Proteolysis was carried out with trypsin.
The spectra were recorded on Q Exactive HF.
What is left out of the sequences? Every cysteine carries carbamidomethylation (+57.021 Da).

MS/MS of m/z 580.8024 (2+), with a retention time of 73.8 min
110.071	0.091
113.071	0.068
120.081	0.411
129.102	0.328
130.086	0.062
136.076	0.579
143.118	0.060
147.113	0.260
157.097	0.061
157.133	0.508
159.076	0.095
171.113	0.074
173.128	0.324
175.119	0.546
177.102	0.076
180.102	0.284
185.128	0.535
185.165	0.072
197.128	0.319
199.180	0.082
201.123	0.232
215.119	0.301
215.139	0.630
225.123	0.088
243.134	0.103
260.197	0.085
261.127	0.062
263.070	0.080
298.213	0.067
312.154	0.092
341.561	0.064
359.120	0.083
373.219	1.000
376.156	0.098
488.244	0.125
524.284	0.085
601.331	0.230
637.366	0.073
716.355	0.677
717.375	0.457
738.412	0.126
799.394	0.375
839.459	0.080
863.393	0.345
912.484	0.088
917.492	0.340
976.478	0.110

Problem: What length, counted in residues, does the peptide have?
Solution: It has 10 residues.

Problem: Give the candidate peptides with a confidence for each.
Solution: IALM(ox)DIDPTR (confidence 0.99)

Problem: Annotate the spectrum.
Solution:
| m/z | ion |
|---|---|
| 373.219 | y3 |
| 716.355 | y6 |
| 175.119 | y1 |
| 185.128 | b2 |
| 157.133 | a2 |
| 799.394 | y7-CH4SO |
| 863.393 | y7 |
| 601.331 | y5 |
| 488.244 | y4 |
| 976.478 | y8 |
| 376.156 | int LM(ox)D |
| 912.484 | y8-CH4SO |
| 298.213 | b3 |

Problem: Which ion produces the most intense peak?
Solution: At m/z 373.219: y3, corresponding to the last 3 residues (PTR), charge 1+.

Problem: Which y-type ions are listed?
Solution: y1, y3, y4, y5, y6, y7 and y8.

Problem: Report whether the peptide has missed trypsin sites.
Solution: None.

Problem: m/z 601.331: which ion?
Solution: m/z 601.331 is identified as y5, representing the last 5 residues (IDPTR), charge 1+.